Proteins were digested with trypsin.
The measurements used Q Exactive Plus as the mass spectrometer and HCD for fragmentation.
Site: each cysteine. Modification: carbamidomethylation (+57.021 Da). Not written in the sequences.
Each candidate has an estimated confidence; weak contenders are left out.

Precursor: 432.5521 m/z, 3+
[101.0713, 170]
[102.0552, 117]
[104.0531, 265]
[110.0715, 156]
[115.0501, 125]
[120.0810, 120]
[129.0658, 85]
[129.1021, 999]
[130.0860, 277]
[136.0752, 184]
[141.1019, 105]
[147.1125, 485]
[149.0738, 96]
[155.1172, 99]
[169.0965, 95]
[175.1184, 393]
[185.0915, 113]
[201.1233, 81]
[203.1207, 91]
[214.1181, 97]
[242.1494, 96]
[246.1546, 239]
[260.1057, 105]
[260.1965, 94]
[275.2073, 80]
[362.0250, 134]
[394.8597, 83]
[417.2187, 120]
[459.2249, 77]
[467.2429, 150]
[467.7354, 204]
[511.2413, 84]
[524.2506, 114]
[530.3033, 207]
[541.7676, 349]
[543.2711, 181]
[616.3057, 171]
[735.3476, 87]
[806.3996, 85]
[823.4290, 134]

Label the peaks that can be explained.
y(1) +K: 147.1125
y(2) +K: 275.2073
y(6): 823.4290
y(8)(2+) +MQ: 541.7676
b(2) +GG: 115.0501
b(3) +V: 214.1181
y(1)-H2O: 129.1021
y(1)-NH3: 130.0860
y(6)-NH3: 806.3996
y(7)-H2O(2+): 467.2429
y(7)-NH3(2+): 467.7354
imm Q: 101.0713
imm E: 102.0552
imm M: 104.0531
imm Y: 136.0752

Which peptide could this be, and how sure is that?
GGVMQQQEYKK (99%)

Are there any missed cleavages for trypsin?
1: after K10.